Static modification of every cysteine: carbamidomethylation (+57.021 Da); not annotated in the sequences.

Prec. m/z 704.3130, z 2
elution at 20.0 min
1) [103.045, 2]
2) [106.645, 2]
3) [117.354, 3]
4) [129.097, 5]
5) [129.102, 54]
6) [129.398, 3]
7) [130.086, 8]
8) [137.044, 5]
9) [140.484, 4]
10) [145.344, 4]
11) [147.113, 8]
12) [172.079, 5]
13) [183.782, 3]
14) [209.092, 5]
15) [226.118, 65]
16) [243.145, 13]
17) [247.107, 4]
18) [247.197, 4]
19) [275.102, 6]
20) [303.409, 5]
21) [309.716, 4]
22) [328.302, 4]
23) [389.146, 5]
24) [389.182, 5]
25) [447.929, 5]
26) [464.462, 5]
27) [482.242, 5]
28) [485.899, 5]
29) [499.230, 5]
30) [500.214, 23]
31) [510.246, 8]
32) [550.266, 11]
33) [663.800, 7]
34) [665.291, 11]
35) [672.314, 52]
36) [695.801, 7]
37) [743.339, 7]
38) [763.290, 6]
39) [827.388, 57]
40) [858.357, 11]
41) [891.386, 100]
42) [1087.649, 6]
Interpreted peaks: [(147.113, "y1"), (550.266, "y4"), (665.291, "y5"), (891.386, "y7"), (510.246, "y8 2+"), (275.102, "b2"), (389.146, "b3"), (743.339, "b6"), (858.357, "b7"), (129.102, "y1-H2O"), (130.086, "y1-NH3"), (827.388, "y7-CH4SO"), (499.230, "b4-H2O"), (500.214, "b4-NH3"), (247.107, "a2"), (672.314, "precursor-CH4SO 2+"), (695.801, "precursor-NH3 2+")]
Proposed peptides:
- [Gln->pyro-Glu]-QYNKPEDQM[Oxidation]QK (99%)
PTMs: cyclisation to pyroglutamate on the N-terminus and oxidation on M9; Intensity explained: 68%; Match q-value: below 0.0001; Protein: Membrane protein insertase YidC (yidC, A0A2D3L8E2); Position in protein: 419-429

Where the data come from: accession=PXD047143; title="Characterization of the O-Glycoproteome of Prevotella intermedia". Species sampled: Prevotella intermedia ATCC 25611 = DSM 20706. Conditions of this sample: strain: ATCC 25611. Proteolysis: trypsin. Spectra from Orbitrap Fusion Lumos.